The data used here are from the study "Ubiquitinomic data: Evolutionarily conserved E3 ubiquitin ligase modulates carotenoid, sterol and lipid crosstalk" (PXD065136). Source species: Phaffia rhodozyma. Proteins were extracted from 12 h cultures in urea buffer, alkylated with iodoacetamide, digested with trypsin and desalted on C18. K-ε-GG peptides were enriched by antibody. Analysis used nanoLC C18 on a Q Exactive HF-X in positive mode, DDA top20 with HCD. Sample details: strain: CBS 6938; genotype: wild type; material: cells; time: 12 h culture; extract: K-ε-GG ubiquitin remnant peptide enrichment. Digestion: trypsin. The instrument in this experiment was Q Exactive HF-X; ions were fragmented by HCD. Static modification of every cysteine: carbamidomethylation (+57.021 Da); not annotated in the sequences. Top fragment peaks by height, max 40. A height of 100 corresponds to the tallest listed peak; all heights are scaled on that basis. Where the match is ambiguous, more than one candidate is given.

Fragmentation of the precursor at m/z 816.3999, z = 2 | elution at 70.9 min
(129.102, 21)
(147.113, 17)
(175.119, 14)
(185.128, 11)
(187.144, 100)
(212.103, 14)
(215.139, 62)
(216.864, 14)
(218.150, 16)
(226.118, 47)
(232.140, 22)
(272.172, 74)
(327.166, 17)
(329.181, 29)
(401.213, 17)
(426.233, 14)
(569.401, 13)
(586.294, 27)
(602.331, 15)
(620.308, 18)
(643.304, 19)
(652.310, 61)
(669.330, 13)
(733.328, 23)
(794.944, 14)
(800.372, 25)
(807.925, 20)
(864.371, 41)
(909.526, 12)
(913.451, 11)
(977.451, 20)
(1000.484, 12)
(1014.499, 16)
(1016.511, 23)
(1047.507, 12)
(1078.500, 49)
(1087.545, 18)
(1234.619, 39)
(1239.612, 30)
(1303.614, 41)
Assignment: TINPQTLMM[+15.9949]GQEPR
Estimated confidence: 98%
Calculated monoisotopic mass: 1630.7807 Da
Precursor mass error: +2.8 ppm
Matched intensity: 74%
Bonds covered: 11 of 13
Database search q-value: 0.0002
Taxon: Phaffia rhodozyma
Interpreted peaks:
187.144,a2
272.172,y2
215.139,b2
652.310,y11²⁺
1078.500,y9
226.118,int(PQ)
1303.614,y11
864.371,y7
1239.612,y11-CH4SO
329.181,b3
586.294,y5
800.372,y7-CH4SO
733.328,y6
977.451,y8
643.304,y11-H2O²⁺
620.308,y11-CH4SO²⁺
401.213,y3
327.166,int(PQT)
1014.499,y9-CH4SO
175.119,y1
426.233,b4
212.103,int(NP)
669.330,y6-CH4SO
913.451,y8-CH4SO